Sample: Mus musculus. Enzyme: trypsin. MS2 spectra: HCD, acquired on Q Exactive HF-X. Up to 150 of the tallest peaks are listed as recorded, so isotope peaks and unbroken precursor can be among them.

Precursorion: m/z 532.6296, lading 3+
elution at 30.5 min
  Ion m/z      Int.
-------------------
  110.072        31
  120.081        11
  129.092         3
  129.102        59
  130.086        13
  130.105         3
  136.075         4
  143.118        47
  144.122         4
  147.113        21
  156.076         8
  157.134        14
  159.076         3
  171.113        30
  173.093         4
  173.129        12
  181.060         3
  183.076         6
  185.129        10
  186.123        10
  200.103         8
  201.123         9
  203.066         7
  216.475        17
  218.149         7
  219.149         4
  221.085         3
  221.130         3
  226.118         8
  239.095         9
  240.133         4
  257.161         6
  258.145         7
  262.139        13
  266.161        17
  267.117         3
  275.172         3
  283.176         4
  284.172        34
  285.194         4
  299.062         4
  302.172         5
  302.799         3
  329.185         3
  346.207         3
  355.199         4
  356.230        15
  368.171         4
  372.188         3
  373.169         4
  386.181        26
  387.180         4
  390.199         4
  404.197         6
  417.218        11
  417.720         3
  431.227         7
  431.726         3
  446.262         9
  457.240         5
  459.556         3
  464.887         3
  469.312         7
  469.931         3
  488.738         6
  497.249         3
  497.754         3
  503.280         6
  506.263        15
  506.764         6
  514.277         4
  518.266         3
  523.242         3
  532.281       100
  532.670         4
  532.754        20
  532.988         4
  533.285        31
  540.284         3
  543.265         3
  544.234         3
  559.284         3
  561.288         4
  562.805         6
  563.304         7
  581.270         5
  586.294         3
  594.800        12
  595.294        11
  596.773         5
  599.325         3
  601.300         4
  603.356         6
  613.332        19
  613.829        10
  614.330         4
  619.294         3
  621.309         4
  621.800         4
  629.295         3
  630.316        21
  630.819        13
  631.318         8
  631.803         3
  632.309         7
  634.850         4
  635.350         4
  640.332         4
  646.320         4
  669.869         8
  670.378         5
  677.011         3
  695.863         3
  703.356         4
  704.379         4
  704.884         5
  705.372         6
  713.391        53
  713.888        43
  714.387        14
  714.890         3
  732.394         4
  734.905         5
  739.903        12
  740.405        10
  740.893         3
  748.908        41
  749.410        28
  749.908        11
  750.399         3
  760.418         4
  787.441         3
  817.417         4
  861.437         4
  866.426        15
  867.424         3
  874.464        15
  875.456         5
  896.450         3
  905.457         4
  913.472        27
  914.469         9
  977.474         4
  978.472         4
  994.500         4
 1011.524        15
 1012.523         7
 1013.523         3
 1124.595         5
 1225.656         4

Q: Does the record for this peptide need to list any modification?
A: Modifications to report: none.

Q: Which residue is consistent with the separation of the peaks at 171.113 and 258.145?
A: A gap of 87.032 fits serine (S), residue mass 87.032.

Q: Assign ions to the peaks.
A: 129.10 (y1-H2O) | 713.39 (y12²⁺) | 143.12 (a2) | 713.89 (y12²⁺ isotope) | 748.91 (y13²⁺) | 110.07 (H immonium) | 171.11 (b2) | 749.41 (y13²⁺ isotope) | 147.11 (y1) | 613.33 (y10²⁺) | 506.26 (y8²⁺) | 874.46 (y7) | 1011.52 (y8) | 714.39 (y12²⁺ 2nd isotope) | 262.14 (y2) | 130.09 (y1-NH3) | 739.90 (y13-H2O²⁺) | 749.91 (y13²⁺ 2nd isotope) | 613.83 (y10²⁺ isotope) | 740.41 (y13-H2O²⁺ isotope) | 669.87 (y11²⁺) | 563.30 (y9²⁺ isotope) | 1012.52 (y8 isotope) | 258.15 (b3) | 562.81 (y9²⁺) | 503.28 (y4) | 506.76 (y8²⁺ isotope) | 1124.60 (y9) | 302.17 (int. SLT) | 704.88 (y12-NH3²⁺) | 240.13 (b3-H2O) | 994.50 (y8-NH3) | 373.17 (y3-NH3) | 614.33 (y10²⁺ 2nd isotope) | 704.38 (y12-H2O²⁺) | 144.12 (a2 isotope) | 760.42 (y6) | 1225.66 (y10) | 390.20 (y3) | 372.19 (y3-H2O) | 130.11 (y1-H2O isotope) | 1013.52 (y8 2nd isotope) | 714.89 (y12²⁺ 3rd isotope)

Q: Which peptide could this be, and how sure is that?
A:
  VASLTLHNKELQDK (99%)

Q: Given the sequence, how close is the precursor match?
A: The expected m/z is 532.6299, making the error -0.6 ppm.